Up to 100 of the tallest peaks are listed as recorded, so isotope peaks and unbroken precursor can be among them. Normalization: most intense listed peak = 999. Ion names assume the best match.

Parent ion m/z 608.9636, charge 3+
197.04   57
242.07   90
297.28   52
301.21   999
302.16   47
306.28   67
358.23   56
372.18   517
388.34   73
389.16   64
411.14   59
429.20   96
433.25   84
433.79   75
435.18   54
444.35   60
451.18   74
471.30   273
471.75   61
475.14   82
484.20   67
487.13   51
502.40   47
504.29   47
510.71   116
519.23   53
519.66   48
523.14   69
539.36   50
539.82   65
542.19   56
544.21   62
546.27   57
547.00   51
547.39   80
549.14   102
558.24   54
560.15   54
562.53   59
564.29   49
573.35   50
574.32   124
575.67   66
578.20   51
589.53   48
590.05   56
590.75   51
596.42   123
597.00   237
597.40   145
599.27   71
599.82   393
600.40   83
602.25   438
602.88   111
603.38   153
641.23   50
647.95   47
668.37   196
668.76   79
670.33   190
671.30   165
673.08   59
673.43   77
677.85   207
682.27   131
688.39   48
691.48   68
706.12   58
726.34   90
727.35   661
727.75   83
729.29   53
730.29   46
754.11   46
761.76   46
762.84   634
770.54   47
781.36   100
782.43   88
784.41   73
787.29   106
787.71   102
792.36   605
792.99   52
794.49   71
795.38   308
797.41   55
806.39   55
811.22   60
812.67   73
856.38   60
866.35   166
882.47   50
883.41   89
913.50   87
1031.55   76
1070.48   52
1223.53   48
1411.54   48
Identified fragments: y3 (301.21); y4 (372.18); y5 (471.30); y6 (602.25); y7 (673.43); y8 (787.29); b5 (682.27); b6 (795.38); b7 (866.35); b8^2 (484.20); b11 (1223.53); b12^2 (677.85); b13^2 (727.35); b14^2 (762.84); b8-H2O^2 (475.14); b9-H2O^2 (510.71)
Putative peptide: YM[Oxidation]EELIATANAMVAPGK (secure)
Modified residues: oxidation on M2 | Molecular formula: C79H129N19O26S2 | Mass error: -5.9 ppm | Backbone bonds with an ion: 10 of 16 | Stretches of unproven order: Y1-L5, P15-K17

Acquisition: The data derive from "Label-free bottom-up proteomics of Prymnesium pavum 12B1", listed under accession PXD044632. The biological source of the sample is Prymnesium parvum. Sample conditions: strain: 12B1; material: lyophilized cell pellet; extract: tryptic peptides (urea/SDS lysate). The proteins were cleaved with trypsin. Fragment spectra were generated by CID and measured on Orbitrap Fusion. Fragment tolerance: 0.5 m/z.